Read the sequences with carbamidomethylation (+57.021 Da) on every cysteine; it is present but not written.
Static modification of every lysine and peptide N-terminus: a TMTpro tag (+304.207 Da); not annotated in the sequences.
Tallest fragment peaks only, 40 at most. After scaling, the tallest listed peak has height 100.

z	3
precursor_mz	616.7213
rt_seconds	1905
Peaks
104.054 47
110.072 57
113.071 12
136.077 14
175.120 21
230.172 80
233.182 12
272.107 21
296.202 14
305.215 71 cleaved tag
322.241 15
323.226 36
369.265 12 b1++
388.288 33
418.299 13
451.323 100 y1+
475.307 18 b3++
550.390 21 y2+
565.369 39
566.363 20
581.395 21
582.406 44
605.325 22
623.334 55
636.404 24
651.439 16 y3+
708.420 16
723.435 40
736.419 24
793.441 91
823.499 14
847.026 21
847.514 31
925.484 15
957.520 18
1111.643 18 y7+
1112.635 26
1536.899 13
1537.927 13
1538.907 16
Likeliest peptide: KPDFTTVK
Estimated probability: 0.99
Chemical formula: C67[13C]21H145N13[15N]6O22
Backbone bonds with an ion: 5 of 7
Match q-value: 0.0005
Protein match: Immunoglobulin superfamily DCC subclass member 4 (Igdcc4, Q9EQS9)
Protein's organism: Mus musculus
Neutral mass: 1847.142 Da
Probably mixed in: GSSSLGMTVSANK [z=3] - y2+ 565.369, b4+ 623.334, y3+ 636.404, y4+ 723.435, b5+ 736.419, b6+ 793.441

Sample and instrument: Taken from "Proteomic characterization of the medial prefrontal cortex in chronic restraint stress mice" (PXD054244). The biological source of the sample is Mus musculus. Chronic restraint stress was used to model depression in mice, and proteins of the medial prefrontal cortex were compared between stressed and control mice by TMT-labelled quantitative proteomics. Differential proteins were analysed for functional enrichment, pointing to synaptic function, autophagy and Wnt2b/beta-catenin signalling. Recorded for this sample: material: medial prefrontal cortex. Digestion of the proteins employed trypsin. Instrument for these spectra: Orbitrap Fusion Lumos.